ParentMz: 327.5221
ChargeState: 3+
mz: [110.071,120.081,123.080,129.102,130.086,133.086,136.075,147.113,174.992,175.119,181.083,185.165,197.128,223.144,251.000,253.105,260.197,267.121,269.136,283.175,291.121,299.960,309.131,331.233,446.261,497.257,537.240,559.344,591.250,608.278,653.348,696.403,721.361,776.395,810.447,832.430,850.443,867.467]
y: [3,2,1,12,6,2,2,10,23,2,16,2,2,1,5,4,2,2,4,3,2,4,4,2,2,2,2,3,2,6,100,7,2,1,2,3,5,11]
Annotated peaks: 147.113: y1 | 260.197: y2 | 331.233: y3 | 446.261: y4 | 559.344: y5 | 696.403: y6 | 810.447: y7 | 867.467: y8 | 721.361: b7 | 129.102: y1-18 | 130.086: y1-17 | 850.443: y8-17 | 309.131: GNH internal | 110.071: imm. H
Likeliest peptide: LGNHLDAIK (0.99)
PTMs: none
Molecular formula: C43H73N13O13
Error: -0.6 ppm
Share of listed intensity explained: 27%
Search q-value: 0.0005
Residues the ladder does not order: none

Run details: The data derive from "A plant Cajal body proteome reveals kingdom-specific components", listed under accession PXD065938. This sample is of Nicotiana benthamiana origin. Conditions of this sample: material: leaf nuclear fractions and isolated Cajal bodies; extract: fluorescence-activated sorted nuclei and particles, crosslink reversed; method: label-free, Orbitrap Exploris 480, top20 HCD; pooled peak list. The digestion used trypsin. These are deconvoluted peaks, so an ion of higher charge, the precursor included, can appear at its 1+ m/z.